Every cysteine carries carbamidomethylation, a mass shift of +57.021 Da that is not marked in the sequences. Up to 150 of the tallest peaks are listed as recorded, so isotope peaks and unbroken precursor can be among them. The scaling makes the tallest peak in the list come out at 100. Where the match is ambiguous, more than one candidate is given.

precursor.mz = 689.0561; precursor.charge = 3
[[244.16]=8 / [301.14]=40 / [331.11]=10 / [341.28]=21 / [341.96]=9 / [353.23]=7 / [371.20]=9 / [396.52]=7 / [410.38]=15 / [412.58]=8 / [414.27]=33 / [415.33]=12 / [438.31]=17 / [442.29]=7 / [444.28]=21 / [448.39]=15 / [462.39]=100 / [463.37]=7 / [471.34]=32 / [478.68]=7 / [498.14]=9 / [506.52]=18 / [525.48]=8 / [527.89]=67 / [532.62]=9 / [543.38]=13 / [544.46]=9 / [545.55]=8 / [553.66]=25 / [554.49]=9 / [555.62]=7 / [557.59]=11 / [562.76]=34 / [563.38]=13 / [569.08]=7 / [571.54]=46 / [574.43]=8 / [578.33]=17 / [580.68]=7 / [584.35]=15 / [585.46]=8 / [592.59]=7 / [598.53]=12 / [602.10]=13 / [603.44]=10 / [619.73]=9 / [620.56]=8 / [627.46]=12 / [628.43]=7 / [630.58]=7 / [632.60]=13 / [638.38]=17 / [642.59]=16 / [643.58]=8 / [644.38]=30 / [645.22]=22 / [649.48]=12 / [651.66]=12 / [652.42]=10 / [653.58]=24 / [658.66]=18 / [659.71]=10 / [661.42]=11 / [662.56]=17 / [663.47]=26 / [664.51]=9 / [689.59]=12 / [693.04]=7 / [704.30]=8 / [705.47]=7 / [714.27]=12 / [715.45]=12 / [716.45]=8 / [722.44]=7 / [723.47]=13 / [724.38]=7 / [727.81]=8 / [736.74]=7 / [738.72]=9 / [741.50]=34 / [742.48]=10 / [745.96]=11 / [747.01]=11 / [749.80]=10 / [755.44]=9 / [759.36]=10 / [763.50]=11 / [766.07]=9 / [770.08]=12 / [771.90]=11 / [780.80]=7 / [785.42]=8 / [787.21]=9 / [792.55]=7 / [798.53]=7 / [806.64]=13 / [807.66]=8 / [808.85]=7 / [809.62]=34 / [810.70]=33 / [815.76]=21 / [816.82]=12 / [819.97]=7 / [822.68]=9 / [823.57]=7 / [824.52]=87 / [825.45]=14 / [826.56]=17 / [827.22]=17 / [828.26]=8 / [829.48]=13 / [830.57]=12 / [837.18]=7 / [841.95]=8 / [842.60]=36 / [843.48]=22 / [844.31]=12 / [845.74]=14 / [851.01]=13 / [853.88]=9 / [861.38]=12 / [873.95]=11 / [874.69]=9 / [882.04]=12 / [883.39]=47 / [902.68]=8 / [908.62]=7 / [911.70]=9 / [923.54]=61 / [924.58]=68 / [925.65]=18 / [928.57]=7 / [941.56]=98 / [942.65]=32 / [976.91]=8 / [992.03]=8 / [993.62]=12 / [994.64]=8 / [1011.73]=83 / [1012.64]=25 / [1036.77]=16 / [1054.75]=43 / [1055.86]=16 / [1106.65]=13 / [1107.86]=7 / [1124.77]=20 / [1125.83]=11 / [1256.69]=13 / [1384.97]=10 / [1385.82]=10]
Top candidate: SALK[Formyl]ELATVLSDQPGLLGPK [0.45] / [Formyl]-SALKELATVLSDQPGLLGPK [0.30] / S[Formyl]ALKELATVLSDQPGLLGPK [0.10] / something unlisted [0.15]
Too few site-determining ions to place the modification firmly.
Observed mass: 2064.146 Da
Annotated peaks for the leading candidate: 301.14 y3, 414.27 y4, 584.35 y6, 809.62 y8, 924.58 y9, 1011.73 y10, 506.52 y10++, 1124.77 y11, 562.76 y11++, 842.60 b8, 941.56 b9, 471.34 b9++, 1054.75 b10, 527.89 b10++, 571.54 b11++, 1256.69 b12, 693.04 b13++, 770.08 b15++, 826.56 b16++, 883.39 b17++, 911.70 b18++, 792.55 y8-NH3, 723.47 b7-H2O, 824.52 b8-H2O, 923.54 b9-H2O, 902.68 b18-H2O++, 244.16 y2 or a3, 741.50 b7 or b14++, 415.33 y4 isotope, 825.45 b8-H2O isotope, 843.48 b8 isotope, 925.65 y9 isotope, 942.65 b9 isotope, 1012.64 y10 isotope, 1055.86 b10 isotope, 1125.83 y11 isotope

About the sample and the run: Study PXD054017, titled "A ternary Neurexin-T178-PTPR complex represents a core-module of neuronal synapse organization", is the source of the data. Species in the dataset: Mus musculus and Rattus norvegicus. Recorded for this sample: material: brain membrane fraction; treatment: affinity purification with anti-RTN4R; method: Orbitrap Elite, CID top10. Protein digestion was performed with trypsin. Fragments were measured at unit resolution, so match them within 0.5 m/z.